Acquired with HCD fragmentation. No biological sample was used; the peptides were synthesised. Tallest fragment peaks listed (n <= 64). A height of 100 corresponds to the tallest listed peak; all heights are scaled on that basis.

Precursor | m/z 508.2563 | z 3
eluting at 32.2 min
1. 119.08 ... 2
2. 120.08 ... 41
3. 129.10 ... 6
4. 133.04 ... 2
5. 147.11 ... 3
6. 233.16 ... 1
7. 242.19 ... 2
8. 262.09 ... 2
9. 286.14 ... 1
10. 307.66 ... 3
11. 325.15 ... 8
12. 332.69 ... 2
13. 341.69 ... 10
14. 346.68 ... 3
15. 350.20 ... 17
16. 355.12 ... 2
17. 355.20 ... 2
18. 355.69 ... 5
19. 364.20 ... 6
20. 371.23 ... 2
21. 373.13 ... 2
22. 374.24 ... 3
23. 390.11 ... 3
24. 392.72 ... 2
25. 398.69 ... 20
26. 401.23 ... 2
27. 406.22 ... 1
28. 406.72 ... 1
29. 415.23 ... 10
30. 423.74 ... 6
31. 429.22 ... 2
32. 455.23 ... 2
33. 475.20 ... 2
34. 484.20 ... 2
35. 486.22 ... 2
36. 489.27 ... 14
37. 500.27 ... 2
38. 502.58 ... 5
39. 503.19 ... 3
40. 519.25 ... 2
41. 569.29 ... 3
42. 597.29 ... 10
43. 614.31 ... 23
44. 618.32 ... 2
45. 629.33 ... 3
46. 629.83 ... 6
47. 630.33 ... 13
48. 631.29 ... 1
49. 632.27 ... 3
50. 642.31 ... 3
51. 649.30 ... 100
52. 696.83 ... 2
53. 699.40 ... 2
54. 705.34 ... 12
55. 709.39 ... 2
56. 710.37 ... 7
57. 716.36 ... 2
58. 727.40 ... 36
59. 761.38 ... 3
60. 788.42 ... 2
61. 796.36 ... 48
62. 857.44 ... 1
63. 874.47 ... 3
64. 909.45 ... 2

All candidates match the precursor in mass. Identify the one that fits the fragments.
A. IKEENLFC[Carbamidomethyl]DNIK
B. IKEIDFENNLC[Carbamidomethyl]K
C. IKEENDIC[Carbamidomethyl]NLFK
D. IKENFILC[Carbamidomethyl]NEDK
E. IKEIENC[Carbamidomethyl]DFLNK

A fits best. How many b and y ions does each candidate match? 18 for A, 4 for B, 9 for C, 4 for D and 9 for E.

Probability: 0.99
Marked peaks:
649.30: y5
796.36: y6
120.08: immonium F
727.40: b6
614.31: b5
398.69: y6^2
489.27: y4
705.34: y11^2
597.29: b5-NH3
325.15: y5^2
710.37: b6-NH3
364.20: b6^2
129.10: y1-H2O
355.69: b6-NH3^2
502.58: parent-NH3^3
390.11: int C[Carbamidomethyl]DN
374.24: y3
307.66: b5^2
874.47: b7
632.27: y5-NH3
147.11: y1
503.19: int C[Carbamidomethyl]DNI
709.39: b6-H2O
486.22: int EENL
133.04: immonium C(cam)
500.27: b4
696.83: y11-NH3^2
242.19: b2
429.22: b7-NH3^2
909.45: y7
371.23: b3
455.23: y7^2
373.13: int EEN
355.20: b6-H2O^2
355.12: int EEN-H2O
699.40: a6
857.44: b7-NH3